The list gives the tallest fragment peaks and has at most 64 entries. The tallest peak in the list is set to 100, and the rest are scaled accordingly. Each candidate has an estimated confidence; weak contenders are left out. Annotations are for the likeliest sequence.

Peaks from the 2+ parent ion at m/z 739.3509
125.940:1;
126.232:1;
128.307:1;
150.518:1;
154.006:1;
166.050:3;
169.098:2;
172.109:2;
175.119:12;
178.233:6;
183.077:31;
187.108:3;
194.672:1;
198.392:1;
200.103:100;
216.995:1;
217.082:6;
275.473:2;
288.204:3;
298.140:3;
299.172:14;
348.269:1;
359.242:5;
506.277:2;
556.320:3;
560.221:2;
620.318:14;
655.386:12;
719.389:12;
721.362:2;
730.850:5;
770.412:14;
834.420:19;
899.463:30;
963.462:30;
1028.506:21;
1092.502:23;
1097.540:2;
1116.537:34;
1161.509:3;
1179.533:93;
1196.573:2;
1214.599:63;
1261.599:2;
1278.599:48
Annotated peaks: 169.098 -> int(VS-H2O), 172.109 -> a2, 175.119 -> y1, 183.077 -> b2-NH3, 187.108 -> int(VS), 200.103 -> b2, 217.082 -> int(SE), 288.204 -> y2, 299.172 -> b3, 359.242 -> y3, 506.277 -> y4, 556.320 -> y5-CH4SO, 620.318 -> y5, 655.386 -> y6-CH4SO, 719.389 -> y6, 770.412 -> y7-CH4SO, 834.420 -> y7, 899.463 -> y8-CH4SO, 963.462 -> y8, 1028.506 -> y9-CH4SO, 1092.502 -> y9, 1179.533 -> y10, 1214.599 -> y11-CH4SO, 1278.599 -> y11
Candidate sequences:
* AQVSEEDVNM(+15.99)AIR | 0.99
Share of listed intensity explained: 88%
Cleavages seen: 11 of 12
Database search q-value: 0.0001
Measured neutral mass: 1476.687 Da

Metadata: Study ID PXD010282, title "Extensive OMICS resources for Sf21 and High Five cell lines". Organisms in this study: Spodoptera frugiperda and Trichoplusia ni. Recorded for this sample: strain: High Five; material: cells; extract: tryptic peptides, high pH reversed-phase prefractionated; method: MaxQuant Andromeda peak list, HCD FTMS. Proteolysis was carried out with trypsin. Charge deconvolution was applied to those fragments whose charge was readable.